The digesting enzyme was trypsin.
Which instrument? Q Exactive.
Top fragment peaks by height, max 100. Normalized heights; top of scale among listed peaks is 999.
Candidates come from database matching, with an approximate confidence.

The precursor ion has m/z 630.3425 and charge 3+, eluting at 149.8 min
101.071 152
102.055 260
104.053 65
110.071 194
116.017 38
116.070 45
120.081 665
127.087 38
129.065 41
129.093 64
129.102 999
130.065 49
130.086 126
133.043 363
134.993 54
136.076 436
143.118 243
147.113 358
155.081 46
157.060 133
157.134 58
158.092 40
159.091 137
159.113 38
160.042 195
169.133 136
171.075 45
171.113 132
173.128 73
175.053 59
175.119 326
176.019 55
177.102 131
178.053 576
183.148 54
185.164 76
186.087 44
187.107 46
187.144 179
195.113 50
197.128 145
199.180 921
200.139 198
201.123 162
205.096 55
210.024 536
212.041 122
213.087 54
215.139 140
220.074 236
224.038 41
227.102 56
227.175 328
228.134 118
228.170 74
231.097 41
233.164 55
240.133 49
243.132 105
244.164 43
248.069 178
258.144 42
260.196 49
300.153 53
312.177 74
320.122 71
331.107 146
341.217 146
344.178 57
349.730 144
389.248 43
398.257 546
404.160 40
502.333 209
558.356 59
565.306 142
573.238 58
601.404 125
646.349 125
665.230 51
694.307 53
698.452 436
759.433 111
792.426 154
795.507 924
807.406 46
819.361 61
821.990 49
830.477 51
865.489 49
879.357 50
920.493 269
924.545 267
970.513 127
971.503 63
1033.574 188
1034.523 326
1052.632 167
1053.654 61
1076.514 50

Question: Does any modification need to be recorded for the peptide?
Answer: The answer is yes: carbamidomethylation on C1.

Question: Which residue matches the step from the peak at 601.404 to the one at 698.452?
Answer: The gap amounts to 97.048; the matching residue is proline (P) at residue mass 97.053.

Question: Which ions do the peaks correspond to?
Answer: 175.119 y1 +R; 389.248 y3 +IT; 502.333 y4 +L; 601.404 y5 +V; 698.452 y6 +P; 349.730 y6^2; 795.507 y7 +P; 398.257 y7^2; 924.545 y8 +E; 1052.632 y9 +K; 248.069 b2 +C(cam)S; 158.092 y1-NH3; 341.217 y6-NH3^2; 331.107 b3-H2O; 573.238 b5-H2O; 819.361 b7-H2O; 1076.514 b9-H2O; 133.043 a1; 220.074 a2; 344.178 TEL internal; 102.055 imm E; 120.081 imm F

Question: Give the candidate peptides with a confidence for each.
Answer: C(cam)STELFVKEPPVLITR
Confidence: 0.99

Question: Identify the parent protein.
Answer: Myosin-binding protein C, cardiac-type (MYBPC3, Q14896, Homo sapiens), residues 443 to 458 (other genes whose proteins hold it: 1).